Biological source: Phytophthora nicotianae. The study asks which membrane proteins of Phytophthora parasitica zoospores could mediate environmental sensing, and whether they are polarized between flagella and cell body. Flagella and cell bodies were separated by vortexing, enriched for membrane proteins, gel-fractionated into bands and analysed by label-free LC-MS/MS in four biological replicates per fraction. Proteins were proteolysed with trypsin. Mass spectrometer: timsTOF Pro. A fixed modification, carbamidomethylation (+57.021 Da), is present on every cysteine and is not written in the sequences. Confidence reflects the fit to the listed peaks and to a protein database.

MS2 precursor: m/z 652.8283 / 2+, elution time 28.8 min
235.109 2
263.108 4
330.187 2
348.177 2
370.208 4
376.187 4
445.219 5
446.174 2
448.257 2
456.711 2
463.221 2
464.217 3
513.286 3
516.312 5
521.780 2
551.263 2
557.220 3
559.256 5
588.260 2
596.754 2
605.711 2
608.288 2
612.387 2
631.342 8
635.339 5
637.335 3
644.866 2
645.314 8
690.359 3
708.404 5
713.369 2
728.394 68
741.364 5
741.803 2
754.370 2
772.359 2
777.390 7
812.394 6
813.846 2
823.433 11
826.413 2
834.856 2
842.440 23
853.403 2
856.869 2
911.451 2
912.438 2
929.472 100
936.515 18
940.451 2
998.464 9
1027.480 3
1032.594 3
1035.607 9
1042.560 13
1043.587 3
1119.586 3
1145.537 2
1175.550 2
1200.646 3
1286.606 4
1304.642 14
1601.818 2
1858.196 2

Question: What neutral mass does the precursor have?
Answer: Using (m/z − 1.00728) × 2, the mass is 1303.642 Da.

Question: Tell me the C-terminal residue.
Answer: Residue: arginine (R).

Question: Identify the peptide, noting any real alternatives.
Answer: DFISNPDLVER, high, 99%

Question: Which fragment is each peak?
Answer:
* 235.109 = a2
* 376.187 = b3
* 463.221 = b4
* 516.312 = y4
* 521.780 = y9++
* 559.256 = b5-H2O
* 631.342 = y5
* 728.394 = y6
* 842.440 = y7
* 911.451 = y8-H2O
* 912.438 = y8-NH3
* 929.472 = y8
* 1042.560 = y9
* 1304.642 = p

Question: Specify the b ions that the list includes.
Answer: b3 and b4.

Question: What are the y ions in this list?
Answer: y4, y5, y6, y7, y8 and y9.

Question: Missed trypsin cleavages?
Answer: None.